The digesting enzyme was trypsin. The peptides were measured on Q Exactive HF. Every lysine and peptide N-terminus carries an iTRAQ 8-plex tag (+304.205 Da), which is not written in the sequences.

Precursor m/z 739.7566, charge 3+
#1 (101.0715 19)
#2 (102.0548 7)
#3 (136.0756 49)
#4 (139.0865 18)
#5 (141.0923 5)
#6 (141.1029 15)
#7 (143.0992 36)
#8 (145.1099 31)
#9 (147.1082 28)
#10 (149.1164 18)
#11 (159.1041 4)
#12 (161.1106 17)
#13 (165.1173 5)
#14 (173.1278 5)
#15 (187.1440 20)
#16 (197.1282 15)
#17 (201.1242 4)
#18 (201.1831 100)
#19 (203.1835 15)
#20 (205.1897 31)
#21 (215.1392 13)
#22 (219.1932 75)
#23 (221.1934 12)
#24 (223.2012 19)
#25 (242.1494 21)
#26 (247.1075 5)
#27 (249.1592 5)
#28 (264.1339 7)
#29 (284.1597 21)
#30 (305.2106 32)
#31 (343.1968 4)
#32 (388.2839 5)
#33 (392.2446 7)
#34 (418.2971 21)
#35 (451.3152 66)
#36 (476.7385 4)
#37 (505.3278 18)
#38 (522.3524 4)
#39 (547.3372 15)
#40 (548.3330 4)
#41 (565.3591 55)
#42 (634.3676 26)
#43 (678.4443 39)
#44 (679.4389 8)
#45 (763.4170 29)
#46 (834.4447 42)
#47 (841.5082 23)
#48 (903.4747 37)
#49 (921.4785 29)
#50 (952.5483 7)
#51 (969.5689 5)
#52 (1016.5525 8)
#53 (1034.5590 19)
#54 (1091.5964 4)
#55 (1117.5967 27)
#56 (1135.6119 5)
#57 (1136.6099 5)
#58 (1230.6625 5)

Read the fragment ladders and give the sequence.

The precursor is at m/z 739.7566, its charge is 3+, and its neutral mass is 2216.248 Da.

y ions: C-terminus first, starting mass water plus a proton (19.018):
y1 451.3152: +432.2974 = K(+304.21)
y2 565.3591: +114.0439 = N
y3 678.4443: +113.0852 = L/I
y4 841.5082: +163.0639 = Y
y5 969.5689: +128.0607 = Q
Final y -> MH+: 1247.69 = unidentified residues

For the b series, read from the N-terminus and start from a proton (1.007):
b1 392.2446: +391.2373 = S with the terminal +304.21
b2 505.3278: +113.0832 = L/I
b3 634.3676: +129.0398 = E
b4 763.4170: +129.0494 = E
b5 834.4447: +71.0277 = A
b6 921.4785: +87.0338 = S
b7 1034.5590: +113.0805 = L/I
b8 1135.6119: +101.0529 = T

Between the cleavages of b 1135.6119 and y 969.5689, by the precursor mass: 113.08 = L/I

The matched peptide reads SIEEASLTLQYLNK and has a calculated mass of 2216.251 Da. The ladders do not distinguish L from I.

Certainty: almost certain, 99%
Labelled peaks: 101.07 immonium Q, 102.05 immonium E, 136.08 immonium Y, 173.13 int(SL-28), 187.14 int(LT-28), 197.13 int(LT-18), 201.12 int(SL), 215.14 int(LT), 242.15 int(LQ), 305.21 whole tag, 343.20 int(TLQ), 392.24 b1, 451.32 y1, 505.33 b2, 548.33 y2-17, 565.36 y2, 634.37 b3, 678.44 y3, 763.42 b4, 834.44 b5, 841.51 y4, 903.47 b6-18, 921.48 b6, 952.55 y5-17, 969.57 y5, 1016.55 b7-18, 1034.56 b7, 1117.60 b8-18, 1135.61 b8, 1136.61 b8 isotope